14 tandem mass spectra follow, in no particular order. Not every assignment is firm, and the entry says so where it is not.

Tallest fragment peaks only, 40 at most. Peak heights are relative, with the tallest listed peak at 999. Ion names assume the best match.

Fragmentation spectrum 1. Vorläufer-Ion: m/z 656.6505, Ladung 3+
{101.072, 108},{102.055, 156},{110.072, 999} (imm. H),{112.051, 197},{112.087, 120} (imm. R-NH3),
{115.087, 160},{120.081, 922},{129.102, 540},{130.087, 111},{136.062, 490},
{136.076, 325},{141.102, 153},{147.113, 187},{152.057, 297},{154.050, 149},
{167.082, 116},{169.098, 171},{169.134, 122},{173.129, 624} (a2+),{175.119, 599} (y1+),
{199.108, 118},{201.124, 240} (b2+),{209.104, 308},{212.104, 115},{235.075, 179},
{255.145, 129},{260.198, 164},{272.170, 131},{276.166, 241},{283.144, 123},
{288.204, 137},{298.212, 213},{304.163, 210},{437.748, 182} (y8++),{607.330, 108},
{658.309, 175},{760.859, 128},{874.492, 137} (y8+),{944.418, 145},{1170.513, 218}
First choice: SISLS(+79.97)SHSNTPPVHTPAR
Estimated probability: 15%
Runners-up: SIS(+79.97)LSSHSNTPPVHTPAR (15%); SISLSSHSNT(+79.97)PPVHTPAR (15%); SISLSS(+79.97)HSNTPPVHTPAR (5%); anything else (50%)
Too few site-determining ions to place the modification firmly.

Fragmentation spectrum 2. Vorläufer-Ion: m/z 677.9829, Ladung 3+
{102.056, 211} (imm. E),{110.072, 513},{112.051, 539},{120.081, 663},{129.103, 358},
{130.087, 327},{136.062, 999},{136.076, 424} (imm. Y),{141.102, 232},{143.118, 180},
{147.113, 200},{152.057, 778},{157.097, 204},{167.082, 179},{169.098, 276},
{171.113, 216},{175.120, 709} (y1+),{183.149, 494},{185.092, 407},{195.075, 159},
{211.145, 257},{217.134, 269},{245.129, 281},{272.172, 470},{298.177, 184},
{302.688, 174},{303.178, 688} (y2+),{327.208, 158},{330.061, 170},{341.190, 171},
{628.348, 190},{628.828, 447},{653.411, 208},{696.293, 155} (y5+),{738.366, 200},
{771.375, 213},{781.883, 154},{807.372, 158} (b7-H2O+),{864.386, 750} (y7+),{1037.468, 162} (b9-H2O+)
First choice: RTSVS(+79.97)TIETLPAYDDQR
Estimated probability: 40%
Runners-up: RTS(+79.97)VSTIETLPAYDDQR (20%); RTSVST(+79.97)IETLPAYDDQR (15%); RT(+79.97)SVSTIETLPAYDDQR (10%)
Too few site-determining ions to place the modification firmly.

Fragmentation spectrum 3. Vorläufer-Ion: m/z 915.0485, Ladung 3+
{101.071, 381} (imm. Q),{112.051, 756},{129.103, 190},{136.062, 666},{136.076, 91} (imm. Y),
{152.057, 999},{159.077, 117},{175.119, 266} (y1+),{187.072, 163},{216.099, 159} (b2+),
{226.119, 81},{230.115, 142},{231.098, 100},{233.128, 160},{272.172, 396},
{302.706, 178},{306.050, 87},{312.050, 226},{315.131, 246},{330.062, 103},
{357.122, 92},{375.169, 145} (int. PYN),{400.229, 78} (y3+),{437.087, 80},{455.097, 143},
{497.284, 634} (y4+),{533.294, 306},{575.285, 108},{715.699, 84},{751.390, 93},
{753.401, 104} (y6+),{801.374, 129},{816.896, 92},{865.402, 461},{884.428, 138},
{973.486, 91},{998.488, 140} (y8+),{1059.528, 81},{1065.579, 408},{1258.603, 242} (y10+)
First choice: SQPT(+79.97)PTQS(+79.97)AGNGAQPYNMQQPPQR
Estimated probability: 45%
Runners-up: SQPT(+79.97)PT(+79.97)QSAGNGAQPYNMQQPPQR (25%); SQPTPT(+79.97)QS(+79.97)AGNGAQPYNMQQPPQR (10%); S(+79.97)QPT(+79.97)PTQSAGNGAQPYNMQQPPQR (5%); anything else (15%)
Too few site-determining ions to place the modification firmly.

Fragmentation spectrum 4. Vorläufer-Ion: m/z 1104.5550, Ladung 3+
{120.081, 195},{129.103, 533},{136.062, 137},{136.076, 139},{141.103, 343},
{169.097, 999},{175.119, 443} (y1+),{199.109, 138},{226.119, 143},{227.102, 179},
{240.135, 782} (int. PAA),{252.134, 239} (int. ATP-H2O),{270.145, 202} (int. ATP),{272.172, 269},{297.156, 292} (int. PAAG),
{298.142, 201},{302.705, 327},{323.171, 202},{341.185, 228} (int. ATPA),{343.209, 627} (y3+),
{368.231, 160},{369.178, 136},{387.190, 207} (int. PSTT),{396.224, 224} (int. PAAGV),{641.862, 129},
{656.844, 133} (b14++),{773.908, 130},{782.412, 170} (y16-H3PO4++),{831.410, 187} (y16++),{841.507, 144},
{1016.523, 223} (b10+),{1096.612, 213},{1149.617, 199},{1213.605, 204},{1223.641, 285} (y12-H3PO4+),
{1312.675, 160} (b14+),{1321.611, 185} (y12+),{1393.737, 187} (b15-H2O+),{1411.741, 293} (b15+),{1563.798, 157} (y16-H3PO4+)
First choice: VKTEPSTTATPAAGVPAAPATAPAVKDEATS(+79.97)PAR
Estimated probability: 55%
Runners-up: anything else (45%)

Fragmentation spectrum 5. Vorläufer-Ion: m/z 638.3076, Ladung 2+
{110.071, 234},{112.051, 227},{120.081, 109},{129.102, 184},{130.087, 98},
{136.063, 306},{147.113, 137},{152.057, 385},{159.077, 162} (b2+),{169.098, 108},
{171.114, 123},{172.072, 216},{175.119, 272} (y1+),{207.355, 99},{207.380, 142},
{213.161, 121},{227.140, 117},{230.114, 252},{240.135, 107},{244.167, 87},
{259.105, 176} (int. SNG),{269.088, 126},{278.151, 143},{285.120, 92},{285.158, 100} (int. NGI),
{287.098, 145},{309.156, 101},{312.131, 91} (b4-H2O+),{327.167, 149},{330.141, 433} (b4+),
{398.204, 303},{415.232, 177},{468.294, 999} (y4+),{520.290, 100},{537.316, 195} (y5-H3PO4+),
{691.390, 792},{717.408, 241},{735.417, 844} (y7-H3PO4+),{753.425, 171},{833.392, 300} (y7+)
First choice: ASNGIPTS(+79.97)PPVR
Estimated probability: 98%

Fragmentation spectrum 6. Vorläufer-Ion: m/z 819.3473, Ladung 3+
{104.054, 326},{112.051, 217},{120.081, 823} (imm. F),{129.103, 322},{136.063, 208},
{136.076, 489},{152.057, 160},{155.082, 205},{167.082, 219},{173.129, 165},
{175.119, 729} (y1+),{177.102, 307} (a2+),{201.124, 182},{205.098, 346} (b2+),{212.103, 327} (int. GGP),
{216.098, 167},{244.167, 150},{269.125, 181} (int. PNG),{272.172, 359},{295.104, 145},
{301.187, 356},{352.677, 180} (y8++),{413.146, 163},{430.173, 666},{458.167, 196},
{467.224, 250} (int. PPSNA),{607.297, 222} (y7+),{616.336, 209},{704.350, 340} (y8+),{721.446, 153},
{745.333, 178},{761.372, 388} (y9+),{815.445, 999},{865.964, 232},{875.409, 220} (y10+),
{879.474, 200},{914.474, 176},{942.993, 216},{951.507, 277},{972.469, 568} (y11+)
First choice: GFGGPGGSSFS(+79.97)PPSNAPNGPGGGFGGR
Estimated probability: 60%
Runners-up: GFGGPGGSSFSPPS(+79.97)NAPNGPGGGFGGR (10%); GFGGPGGSS(+79.97)FSPPSNAPNGPGGGFGGR (10%); GFGGPGGS(+79.97)SFSPPSNAPNGPGGGFGGR (10%)
Too few site-determining ions to place the modification firmly.

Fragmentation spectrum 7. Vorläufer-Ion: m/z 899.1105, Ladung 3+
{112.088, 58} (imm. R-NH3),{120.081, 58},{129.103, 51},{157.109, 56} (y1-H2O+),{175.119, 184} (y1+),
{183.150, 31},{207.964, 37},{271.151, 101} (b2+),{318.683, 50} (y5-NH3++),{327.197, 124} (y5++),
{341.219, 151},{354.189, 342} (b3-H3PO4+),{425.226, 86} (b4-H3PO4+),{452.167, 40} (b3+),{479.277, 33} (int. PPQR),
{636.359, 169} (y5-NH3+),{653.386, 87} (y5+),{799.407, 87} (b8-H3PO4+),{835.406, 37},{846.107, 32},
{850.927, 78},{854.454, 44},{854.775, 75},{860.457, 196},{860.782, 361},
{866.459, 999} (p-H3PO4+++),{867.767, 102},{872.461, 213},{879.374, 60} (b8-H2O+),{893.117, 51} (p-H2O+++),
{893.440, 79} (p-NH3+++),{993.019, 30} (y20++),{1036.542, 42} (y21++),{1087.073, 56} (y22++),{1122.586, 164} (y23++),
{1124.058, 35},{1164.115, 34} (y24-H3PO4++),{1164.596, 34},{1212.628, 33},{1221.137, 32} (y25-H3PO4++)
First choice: RNT(+79.97)ATSSVPSSGITSSSSAALPPQRR
Estimated probability: 90%

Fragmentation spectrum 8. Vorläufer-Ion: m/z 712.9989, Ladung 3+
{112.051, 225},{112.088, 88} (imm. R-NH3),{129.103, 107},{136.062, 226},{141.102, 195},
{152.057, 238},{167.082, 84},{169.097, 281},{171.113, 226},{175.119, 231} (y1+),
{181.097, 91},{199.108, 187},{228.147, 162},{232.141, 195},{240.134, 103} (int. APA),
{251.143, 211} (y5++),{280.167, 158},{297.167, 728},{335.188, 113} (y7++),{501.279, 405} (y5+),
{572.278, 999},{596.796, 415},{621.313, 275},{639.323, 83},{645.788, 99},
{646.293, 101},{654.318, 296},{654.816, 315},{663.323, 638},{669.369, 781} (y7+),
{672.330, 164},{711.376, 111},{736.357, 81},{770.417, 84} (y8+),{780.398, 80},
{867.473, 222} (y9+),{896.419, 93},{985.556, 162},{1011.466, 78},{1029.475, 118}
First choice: TSS(+79.97)PLSKTDSDAPTPAPAASR
Estimated probability: 45%
Runners-up: TS(+79.97)SPLSKTDSDAPTPAPAASR (15%); TSSPLSKTDS(+79.97)DAPTPAPAASR (10%); TSSPLS(+79.97)KTDSDAPTPAPAASR (10%); anything else (20%)
Too few site-determining ions to place the modification firmly.

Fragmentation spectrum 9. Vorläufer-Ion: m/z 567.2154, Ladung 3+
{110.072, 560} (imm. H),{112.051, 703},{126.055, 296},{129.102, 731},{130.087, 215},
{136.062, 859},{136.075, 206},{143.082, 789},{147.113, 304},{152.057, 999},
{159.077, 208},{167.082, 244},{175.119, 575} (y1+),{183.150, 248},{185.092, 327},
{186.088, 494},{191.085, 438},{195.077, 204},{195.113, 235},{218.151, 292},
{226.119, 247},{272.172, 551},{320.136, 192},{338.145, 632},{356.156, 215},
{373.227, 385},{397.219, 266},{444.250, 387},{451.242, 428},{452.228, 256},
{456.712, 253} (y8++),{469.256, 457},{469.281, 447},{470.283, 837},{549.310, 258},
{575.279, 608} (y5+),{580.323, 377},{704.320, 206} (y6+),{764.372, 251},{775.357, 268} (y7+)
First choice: S(+79.97)MTTGDDHAEPESSR
Estimated probability: 40%
Runners-up: SMT(+79.97)TGDDHAEPESSR (30%); SMTT(+79.97)GDDHAEPESSR (20%)
Too few site-determining ions to place the modification firmly.

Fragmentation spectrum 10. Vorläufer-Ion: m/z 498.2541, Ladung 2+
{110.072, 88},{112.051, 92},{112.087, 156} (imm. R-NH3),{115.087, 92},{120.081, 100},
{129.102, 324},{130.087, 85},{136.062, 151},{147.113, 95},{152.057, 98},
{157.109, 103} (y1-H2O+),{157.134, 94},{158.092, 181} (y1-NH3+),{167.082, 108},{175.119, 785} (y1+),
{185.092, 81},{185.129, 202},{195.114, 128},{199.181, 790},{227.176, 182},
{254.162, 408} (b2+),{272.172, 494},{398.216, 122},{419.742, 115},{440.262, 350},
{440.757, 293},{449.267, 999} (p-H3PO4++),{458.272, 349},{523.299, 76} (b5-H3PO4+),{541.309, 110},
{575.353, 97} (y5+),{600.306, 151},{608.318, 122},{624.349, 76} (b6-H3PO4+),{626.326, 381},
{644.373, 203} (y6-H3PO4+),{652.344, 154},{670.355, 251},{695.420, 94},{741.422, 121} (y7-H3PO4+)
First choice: RPS(+79.97)LSTVR
Estimated probability: 75%
Runners-up: RPSLST(+79.97)VR (20%); RPSLS(+79.97)TVR (5%)
Too few site-determining ions to place the modification firmly.

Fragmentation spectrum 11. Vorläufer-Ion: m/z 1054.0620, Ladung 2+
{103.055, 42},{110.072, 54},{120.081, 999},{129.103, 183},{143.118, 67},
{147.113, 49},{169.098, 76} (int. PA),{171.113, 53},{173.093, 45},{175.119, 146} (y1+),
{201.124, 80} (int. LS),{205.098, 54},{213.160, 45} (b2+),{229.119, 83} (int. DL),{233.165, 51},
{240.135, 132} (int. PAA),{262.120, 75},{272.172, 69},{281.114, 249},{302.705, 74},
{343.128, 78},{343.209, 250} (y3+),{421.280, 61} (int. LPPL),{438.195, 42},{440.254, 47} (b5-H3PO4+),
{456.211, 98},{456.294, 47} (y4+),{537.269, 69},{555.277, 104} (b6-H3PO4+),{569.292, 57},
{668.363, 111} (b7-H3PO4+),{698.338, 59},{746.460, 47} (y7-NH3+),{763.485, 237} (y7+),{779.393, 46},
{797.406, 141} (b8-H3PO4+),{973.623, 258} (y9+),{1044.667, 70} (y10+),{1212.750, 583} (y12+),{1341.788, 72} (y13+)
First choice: VLSS(+79.97)ADLEPAAPLPPLIPAR
Estimated probability: 60%
Runners-up: VLS(+79.97)SADLEPAAPLPPLIPAR (40%)
Too few site-determining ions to place the modification firmly.

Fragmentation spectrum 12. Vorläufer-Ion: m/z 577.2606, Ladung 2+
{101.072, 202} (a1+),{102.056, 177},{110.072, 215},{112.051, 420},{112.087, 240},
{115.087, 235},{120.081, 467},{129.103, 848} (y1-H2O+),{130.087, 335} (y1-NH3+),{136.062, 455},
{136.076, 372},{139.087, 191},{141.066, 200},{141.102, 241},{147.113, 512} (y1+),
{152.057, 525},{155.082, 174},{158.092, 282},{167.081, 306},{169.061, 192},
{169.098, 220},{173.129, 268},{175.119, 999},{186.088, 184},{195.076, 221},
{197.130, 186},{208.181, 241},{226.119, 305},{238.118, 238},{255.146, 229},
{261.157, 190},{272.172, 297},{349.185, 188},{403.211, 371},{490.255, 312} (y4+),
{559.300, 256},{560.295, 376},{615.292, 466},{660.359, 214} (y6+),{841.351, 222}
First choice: QTS(+79.97)PGIDLDK
Estimated probability: 55%
Runners-up: QT(+79.97)SPGIDLDK (35%)
Too few site-determining ions to place the modification firmly.

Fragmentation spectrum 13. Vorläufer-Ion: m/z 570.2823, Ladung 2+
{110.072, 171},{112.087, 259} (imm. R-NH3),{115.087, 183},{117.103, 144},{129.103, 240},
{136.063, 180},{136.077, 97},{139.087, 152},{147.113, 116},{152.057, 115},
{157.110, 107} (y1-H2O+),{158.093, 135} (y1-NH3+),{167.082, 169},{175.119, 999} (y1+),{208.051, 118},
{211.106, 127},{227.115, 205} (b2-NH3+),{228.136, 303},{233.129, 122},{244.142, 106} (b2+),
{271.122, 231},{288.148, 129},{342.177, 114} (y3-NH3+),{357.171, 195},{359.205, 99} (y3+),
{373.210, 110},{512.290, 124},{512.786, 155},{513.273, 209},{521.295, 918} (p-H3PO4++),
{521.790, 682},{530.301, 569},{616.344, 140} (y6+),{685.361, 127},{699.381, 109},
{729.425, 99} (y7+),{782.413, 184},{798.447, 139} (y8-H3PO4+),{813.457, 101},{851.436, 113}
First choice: SRS(+79.97)LGSLPSR
Estimated probability: 98%

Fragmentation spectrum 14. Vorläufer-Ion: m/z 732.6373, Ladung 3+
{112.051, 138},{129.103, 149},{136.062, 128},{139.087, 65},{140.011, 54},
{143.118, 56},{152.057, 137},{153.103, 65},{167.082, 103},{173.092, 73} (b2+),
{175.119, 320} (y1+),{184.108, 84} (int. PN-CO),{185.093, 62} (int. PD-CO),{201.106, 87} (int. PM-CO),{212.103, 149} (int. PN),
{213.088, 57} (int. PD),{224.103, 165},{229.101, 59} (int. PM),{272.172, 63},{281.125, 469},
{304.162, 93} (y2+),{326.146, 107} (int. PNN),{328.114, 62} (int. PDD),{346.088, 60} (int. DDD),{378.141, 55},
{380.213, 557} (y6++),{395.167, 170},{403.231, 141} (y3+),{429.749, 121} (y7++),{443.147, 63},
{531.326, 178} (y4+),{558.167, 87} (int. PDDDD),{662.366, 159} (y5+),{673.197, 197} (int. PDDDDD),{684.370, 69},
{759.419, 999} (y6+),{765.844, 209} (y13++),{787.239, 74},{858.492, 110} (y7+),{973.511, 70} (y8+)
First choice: ATS(+79.97)PNNPDDDDDVPMKVER via the M+1 peak
Estimated probability: 90%

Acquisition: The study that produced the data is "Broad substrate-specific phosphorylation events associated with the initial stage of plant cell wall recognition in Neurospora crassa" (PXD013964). Species: Neurospora crassa. Enzymatic digestion was performed using trypsin. Source instrument: Q Exactive.